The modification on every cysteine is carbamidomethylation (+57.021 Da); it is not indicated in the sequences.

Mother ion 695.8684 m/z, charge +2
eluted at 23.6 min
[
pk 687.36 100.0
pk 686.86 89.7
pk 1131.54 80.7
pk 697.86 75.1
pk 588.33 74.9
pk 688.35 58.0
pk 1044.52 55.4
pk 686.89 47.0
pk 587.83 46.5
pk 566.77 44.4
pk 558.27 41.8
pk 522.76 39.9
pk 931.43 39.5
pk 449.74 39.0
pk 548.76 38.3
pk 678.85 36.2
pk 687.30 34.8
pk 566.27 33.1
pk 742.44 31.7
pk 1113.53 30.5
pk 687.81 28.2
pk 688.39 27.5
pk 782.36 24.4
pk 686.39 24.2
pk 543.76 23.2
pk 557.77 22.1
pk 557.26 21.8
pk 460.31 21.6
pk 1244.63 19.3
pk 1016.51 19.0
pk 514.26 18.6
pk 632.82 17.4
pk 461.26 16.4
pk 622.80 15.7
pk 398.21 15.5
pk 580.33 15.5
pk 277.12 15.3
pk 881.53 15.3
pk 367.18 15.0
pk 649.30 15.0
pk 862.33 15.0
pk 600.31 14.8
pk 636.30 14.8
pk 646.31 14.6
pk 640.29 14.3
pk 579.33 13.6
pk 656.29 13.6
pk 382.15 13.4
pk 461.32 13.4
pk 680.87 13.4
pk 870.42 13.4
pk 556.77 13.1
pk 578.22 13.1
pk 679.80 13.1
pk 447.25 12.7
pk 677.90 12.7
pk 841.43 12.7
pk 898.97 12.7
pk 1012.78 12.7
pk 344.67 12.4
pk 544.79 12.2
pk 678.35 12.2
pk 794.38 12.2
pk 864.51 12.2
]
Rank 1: SEFERPANLSIK
Match confidence: 0.99
Other contenders: nothing close
PTMs: none
Calculated monoisotopic mass: 1389.7252 Da
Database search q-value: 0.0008
Measured neutral mass: 1389.722 Da
Stretches of unproven order: S1-E2, F3-R5, P6-N8
Peak labels:
  460.31 y4
  522.76 b9++
  557.26 b10-H2O++
  557.77 b10-NH3++
  566.27 b10++
  566.77 b10++ isotope
  579.33 y10-NH3++
  587.83 y10++
  649.30 b5
  686.86 precursor-H2O++
  687.36 precursor-NH3++
  742.44 y7
  881.53 y8-NH3
  931.43 b8
  1016.51 a9
  1044.52 b9
  1113.53 b10-H2O
  1131.54 b10
  1244.63 b11

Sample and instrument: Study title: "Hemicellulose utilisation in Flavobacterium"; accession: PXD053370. The sample originates from Flavobacterium sp. F52. Experimental condition: material: whole cells; medium: minimal A medium with glucose. Peptides were generated by digestion with trypsin. MS instrument: Orbitrap Fusion.